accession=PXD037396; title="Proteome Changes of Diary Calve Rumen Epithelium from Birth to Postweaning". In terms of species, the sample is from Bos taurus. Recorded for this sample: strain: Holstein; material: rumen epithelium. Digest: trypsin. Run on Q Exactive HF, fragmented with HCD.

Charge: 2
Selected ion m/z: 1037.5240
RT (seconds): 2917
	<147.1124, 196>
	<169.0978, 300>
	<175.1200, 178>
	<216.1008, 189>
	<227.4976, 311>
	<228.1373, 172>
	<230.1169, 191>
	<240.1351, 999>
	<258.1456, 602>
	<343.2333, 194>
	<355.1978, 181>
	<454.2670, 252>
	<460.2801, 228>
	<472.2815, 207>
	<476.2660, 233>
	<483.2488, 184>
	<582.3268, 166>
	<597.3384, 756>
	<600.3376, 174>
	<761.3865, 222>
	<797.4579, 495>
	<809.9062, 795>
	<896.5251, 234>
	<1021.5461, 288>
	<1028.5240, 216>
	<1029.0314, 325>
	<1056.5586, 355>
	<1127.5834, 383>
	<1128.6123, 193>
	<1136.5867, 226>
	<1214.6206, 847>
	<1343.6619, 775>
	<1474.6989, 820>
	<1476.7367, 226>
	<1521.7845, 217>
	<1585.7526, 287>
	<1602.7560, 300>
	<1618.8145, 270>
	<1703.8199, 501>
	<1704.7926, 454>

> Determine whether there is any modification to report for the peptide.
Yes, as follows: carbamidomethylation on C11.

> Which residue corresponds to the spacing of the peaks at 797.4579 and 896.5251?
The residue mass of valine (V) is 99.0684, which matches the gap of 99.0672.

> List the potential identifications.
  VSALTQMESAC(+57.02)VSIHEALK: 99%

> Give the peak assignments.
- 147.1124: y_1
- 169.0978: b_2-H2O
- 240.1351: b_3-H2O
- 258.1456: b_3
- 454.2670: b_5-H2O
- 460.2801: y_4
- 472.2815: b_5
- 582.3268: b_6-H2O
- 597.3384: y_5
- 600.3376: b_6
- 797.4579: y_7
- 896.5251: y_8
- 1028.5240: p-H2O++
- 1029.0314: p-H2O++ 13C
- 1056.5586: y_9
- 1127.5834: y_10
- 1214.6206: y_11
- 1343.6619: y_12
- 1474.6989: y_13
- 1585.7526: y_14-NH3
- 1602.7560: y_14
- 1703.8199: y_15

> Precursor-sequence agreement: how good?
With a calculated m/z of 1037.5190, the error comes to +4.8 ppm.